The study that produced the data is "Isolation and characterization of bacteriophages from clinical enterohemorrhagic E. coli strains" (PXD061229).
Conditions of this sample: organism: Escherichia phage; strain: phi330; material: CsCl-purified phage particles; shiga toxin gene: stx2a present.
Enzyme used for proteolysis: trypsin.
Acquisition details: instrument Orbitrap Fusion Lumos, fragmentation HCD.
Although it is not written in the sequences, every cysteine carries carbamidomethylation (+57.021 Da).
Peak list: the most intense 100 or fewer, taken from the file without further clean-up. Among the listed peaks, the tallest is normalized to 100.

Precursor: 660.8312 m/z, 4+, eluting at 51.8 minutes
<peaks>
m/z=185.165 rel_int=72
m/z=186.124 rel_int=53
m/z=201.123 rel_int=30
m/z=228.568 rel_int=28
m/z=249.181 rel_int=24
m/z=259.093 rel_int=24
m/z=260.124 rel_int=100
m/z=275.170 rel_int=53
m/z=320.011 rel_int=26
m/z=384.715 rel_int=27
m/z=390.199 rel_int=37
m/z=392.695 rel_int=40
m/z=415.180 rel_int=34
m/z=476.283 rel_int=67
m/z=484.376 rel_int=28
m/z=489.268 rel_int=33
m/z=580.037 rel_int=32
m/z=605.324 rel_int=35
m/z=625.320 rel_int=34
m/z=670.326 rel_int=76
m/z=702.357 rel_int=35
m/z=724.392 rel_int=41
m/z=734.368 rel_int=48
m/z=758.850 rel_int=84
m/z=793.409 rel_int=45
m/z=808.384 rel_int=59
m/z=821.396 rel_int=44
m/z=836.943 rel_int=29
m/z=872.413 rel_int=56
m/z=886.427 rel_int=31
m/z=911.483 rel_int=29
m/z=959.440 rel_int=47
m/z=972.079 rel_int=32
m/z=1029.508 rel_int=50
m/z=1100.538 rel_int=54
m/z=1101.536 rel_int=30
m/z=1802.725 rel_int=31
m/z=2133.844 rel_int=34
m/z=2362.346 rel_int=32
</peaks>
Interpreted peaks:
275.17  y(3)
390.20  y(4)
489.27  y(5)
1029.51  y(11)
1100.54  y(12)
758.85  y(15)++
808.38  y(16)++
886.43  y(18)++
186.12  y(2)-H2O
670.33  y(14)-NH3++
185.17  a(2)
415.18  int DGLE
1101.54  y(12) isotope
Best candidate: LVDGLEEIGVVCQQAGGHAAFVDAGK (90%)
Mods: only the fixed ones; Mass error: -2.1 ppm; Intensity explained: 40%; Bond coverage: 8 of 25; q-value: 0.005; Measured neutral mass: 2639.296 Da; Stretches of unproven order: L1-I8, G9-V10, C12-Q14, G16-F21, A24-K26